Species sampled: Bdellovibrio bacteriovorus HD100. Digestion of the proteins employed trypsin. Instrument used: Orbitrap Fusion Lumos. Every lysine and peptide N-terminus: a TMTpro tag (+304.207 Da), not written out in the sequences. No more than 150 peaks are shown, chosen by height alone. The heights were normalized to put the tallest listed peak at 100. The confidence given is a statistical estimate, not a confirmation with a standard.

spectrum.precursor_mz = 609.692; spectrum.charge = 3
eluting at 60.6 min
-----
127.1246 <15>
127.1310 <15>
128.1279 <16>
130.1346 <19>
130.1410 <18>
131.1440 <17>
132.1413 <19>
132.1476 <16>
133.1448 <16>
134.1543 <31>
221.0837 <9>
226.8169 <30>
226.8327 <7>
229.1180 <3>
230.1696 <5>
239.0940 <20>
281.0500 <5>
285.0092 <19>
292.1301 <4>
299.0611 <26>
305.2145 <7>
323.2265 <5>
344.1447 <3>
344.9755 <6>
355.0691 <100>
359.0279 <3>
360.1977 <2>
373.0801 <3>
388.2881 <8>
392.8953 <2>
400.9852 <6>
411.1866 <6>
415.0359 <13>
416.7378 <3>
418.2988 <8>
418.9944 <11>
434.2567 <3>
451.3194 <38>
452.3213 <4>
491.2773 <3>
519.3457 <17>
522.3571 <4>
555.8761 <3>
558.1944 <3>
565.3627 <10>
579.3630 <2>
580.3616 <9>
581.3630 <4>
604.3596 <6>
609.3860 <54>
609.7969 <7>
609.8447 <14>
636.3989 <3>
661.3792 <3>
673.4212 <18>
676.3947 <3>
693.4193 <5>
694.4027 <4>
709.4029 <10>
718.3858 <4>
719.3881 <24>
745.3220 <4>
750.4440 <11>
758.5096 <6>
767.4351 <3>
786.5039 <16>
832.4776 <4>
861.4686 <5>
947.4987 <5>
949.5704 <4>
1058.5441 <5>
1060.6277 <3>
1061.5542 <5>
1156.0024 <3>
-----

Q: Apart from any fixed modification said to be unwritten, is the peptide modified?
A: No reportable modification.

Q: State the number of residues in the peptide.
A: Number of residues: 12.

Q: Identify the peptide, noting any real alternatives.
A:
1. LTPGIYQGGNAK, probability 99%

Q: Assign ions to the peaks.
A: y1 (451.3194); y2 (522.3571); y3 (636.3989); y4 (693.4193); y5 (750.4440); b1 (418.2988); b2 (519.3457); b4 (673.4212); b5 (786.5039); b6 (949.5704); y4-NH3 (676.3947); y6-NH3 (861.4686); a5 (758.5096); intact tag (305.2145); tag reporter (127.1246); tag reporter (127.1310); tag reporter (128.1279); tag reporter (130.1346); tag reporter (130.1410); tag reporter (131.1440); tag reporter (132.1413); tag reporter (132.1476); tag reporter (133.1448); tag reporter (134.1543); y1 iso1 (452.3213)
Likely interfering peptide: EGLDLDTAEEK/3 at m/z 610.00, with b2 (491.2773); y2 (580.3616); b3 (604.3596); y3 (709.4029); b4 (719.3881); b5 (832.4776); b6 (947.4987)